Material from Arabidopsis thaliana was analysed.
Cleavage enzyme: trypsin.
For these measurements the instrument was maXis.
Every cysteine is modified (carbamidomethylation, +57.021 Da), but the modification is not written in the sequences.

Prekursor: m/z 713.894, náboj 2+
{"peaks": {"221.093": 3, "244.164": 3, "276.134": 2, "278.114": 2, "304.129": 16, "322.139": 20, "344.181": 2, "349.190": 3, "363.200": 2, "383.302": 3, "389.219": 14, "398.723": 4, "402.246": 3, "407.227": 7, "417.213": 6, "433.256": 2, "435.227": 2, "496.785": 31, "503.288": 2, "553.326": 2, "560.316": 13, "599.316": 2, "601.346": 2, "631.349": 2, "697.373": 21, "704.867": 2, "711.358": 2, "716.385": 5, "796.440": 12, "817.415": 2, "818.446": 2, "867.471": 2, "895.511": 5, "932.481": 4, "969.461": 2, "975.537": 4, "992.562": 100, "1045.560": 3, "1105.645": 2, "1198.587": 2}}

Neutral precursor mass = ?
1425.773 Da, where the mass equals 2 times (m/z − 1.00728).

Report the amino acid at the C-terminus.
Arginine (R)

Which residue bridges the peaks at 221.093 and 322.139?
Peak-to-peak difference 101.046; matches threonine (T), residue mass 101.048.

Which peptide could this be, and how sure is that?
YGTIPVVHGTGGLR (confidence 0.99)

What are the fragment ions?
- 402.246: y4
- 503.288: y5
- 560.316: y6
- 697.373: y7
- 349.190: y7^2
- 796.440: y8
- 398.723: y8^2
- 895.511: y9
- 992.562: y10
- 496.785: y10^2
- 1105.645: y11
- 553.326: y11^2
- 221.093: b2
- 322.139: b3
- 435.227: b4
- 631.349: b6
- 867.471: b8
- 975.537: y10-NH3
- 304.129: b3-H2O
- 417.213: b4-H2O
- 407.227: a4
- 433.256: int PVVH

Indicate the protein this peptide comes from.
Starch synthase 1, chloroplastic/amyloplastic (SS1, Q9FNF2), residues 555 to 568; the same sequence is also encoded elsewhere (other genes: 7).

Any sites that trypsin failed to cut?
It has none.